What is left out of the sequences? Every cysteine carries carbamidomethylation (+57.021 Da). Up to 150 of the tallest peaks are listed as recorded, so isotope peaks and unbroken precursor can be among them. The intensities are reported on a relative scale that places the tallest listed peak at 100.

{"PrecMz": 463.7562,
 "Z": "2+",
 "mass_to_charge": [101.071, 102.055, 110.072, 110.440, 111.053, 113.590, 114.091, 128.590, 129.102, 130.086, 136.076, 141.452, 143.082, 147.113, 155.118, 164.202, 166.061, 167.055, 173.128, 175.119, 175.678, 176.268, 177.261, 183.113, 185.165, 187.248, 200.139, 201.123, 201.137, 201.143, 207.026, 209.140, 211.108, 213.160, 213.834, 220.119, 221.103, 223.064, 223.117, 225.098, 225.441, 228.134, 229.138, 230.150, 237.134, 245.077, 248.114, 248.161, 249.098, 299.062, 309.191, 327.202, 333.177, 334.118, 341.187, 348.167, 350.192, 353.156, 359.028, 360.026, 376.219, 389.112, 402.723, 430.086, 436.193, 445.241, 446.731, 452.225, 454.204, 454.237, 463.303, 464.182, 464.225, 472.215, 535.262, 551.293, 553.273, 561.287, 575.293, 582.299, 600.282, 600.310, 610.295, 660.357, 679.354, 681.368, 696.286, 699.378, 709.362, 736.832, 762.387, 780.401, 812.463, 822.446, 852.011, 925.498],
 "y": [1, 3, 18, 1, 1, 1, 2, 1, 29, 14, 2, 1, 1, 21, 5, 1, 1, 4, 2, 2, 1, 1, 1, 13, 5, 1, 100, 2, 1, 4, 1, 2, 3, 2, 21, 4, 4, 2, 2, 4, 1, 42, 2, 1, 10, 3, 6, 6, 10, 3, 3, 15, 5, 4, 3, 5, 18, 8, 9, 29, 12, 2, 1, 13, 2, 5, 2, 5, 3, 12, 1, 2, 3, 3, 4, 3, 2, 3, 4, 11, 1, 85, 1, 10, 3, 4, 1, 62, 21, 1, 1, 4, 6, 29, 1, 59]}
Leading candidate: NLVHSGATK
Estimated confidence: 0.99
Other contenders: none found
Elemental formula: C39H67N13O13
Theoretical neutral mass: 925.4981 Da
Precursor error: -0.3 ppm
Share of listed intensity explained: 59%
Backbone bonds with an ion: 6 of 8
From protein: Bleomycin hydrolase (BLMH, Q13867)
Residues: 194-202
Fragment ions: 110.072: imm. H, 129.102: y1-H2O, 130.086: y1-NH3, 147.113: y1, 185.165: internal LV-CO, 200.139: a2, 201.143: a2 iso1, 209.140: internal VH-CO, 211.108: b2-NH3, 213.160: internal LV, 225.098: internal HS, 228.134: b2, 229.138: b2 iso1, 230.150: y2-H2O, 237.134: internal VH, 248.161: y2, 309.191: b3-H2O, 327.202: b3, 341.187: y7-H2O^2, 350.192: y7^2, 353.156: internal HSGA, 376.219: y4, 445.241: y5-H2O, 551.293: b5, 582.299: y6-H2O, 600.310: y6, 679.354: b7, 681.368: y7-H2O, 699.378: y7, 762.387: b8-H2O, 780.401: b8, 812.463: y8

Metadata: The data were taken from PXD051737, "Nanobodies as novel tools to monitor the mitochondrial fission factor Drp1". This one is from Homo sapiens. enzyme=trypsin. Mass spectrometer used: Q Exactive HF. Fragment m/z values are singly charged equivalents where a charge could be assigned, and as recorded otherwise.